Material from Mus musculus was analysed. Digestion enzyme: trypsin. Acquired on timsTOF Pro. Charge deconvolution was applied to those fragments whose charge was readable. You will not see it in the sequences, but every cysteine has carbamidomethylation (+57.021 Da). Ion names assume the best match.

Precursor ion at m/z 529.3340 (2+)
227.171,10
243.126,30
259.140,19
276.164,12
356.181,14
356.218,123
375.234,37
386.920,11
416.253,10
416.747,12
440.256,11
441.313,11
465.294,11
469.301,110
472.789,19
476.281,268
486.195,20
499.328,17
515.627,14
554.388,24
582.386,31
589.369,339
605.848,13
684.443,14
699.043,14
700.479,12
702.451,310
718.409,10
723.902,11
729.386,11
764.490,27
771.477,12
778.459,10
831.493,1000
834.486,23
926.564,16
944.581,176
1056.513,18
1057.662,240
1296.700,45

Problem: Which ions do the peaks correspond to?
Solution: y(2) +TR = 276.164, y(3) +V = 375.234, y(4) +T = 476.281, y(5) +L = 589.369, y(6) +L = 702.451, y(7) +E = 831.493, y(7)++ = 416.253, y(8) +L = 944.581, y(8)++ = 472.789, b(2) +IL = 227.171, b(3) +E = 356.218, b(4) +L = 469.301, b(5) +L = 582.386, y(2)-NH3 = 259.140, y(6)-H2O = 684.443, y(8)-H2O = 926.564, b(7)-H2O = 764.490, a(5) = 554.388, p = 1057.662

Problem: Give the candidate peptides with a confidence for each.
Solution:
1) ILELLTVTR: firm, 99%

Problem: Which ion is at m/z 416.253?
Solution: m/z 416.253 is y(7)++: the last 7 residues (ELLTVTR), charge 2+.

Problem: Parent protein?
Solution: Peroxisomal acyl-coenzyme A oxidase 1 (Acox1, Q9R0H0), residues 592 to 600; it is shared, with other genes numbering 1.

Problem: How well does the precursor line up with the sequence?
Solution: -0.8 ppm, based on a calculated m/z of 529.3344.